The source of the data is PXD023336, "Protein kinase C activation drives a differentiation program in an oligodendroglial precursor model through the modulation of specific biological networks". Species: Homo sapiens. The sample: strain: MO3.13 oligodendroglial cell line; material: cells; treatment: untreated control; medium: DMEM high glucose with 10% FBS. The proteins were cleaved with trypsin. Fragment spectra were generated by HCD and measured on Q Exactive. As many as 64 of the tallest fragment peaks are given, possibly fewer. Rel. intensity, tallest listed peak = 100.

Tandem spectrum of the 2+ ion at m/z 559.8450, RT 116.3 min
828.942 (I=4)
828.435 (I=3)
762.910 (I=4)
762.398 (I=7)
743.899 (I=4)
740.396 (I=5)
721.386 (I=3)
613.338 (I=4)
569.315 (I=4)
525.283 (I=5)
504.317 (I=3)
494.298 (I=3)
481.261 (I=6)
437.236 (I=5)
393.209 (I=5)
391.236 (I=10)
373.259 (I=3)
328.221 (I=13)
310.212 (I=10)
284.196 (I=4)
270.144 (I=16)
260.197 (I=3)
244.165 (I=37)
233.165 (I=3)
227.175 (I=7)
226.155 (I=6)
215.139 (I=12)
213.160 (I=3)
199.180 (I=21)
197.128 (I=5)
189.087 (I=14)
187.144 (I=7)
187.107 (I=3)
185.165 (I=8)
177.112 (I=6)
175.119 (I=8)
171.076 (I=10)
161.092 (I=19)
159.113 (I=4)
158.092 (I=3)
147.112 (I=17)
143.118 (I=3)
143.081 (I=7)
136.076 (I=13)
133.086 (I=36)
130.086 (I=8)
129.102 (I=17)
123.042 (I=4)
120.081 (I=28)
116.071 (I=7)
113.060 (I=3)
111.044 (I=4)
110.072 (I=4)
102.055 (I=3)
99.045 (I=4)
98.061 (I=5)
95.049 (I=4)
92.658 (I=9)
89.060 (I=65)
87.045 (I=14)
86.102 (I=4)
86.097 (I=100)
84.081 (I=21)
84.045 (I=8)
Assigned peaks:
84.081: immonium K-NH3
86.097: immonium L/I
120.081: immonium F
129.102: y1-H2O
130.086: y1-NH3
147.112: y1
161.092: a2
171.076: b2-H2O
189.087: b2
226.155: y2-H2O
244.165: y2
270.144: b3-H2O
310.212: int. ITL-H2O
328.221: int. ITL
391.236: y3
504.317: y4
Best candidate: TSVITLLFPK [0.99]
Monoisotopic mass: 1117.6747 Da | Precursor mass error: +0.7 ppm | Share of listed intensity explained: 48% | From protein: Sodium-coupled neutral amino acid transporter 4 (SLC38A4, Q969I6) | Protein's organism: Homo sapiens | Order taken from the database: T1-S2, V3-L6